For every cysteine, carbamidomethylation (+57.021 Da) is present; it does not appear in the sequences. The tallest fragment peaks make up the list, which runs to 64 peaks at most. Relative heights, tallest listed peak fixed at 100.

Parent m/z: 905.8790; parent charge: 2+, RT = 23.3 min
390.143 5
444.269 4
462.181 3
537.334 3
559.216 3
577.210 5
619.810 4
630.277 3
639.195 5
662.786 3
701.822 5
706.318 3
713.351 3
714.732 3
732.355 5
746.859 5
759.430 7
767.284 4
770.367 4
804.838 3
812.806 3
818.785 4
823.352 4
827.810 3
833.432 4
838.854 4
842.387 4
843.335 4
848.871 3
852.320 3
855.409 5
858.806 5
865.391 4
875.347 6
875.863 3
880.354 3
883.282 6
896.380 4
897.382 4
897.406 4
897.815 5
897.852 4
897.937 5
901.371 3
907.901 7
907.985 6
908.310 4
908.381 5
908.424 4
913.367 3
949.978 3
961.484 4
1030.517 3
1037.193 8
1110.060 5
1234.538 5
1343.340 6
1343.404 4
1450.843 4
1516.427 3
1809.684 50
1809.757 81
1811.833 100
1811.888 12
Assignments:
- y(6), 732.355
- y(10), 1234.538
- y(13)++, 804.838
- b(4), 462.181
- b(5), 577.210
- y(7)-NH3, 875.347
Plausible peptides:
- MACVDVNECSELNNR, probability 90%
Mods: only the fixed ones
Error: -0.5 ppm
Backbone bonds with an ion: 4 of 14
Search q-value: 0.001
Order taken from the database: M1-A2, C3-V4, V6-C9, S10-R15

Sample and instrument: Sample conditions: organism: Oncorhynchus mykiss. Protein cleavage by trypsin. Measured on timsTOF Pro.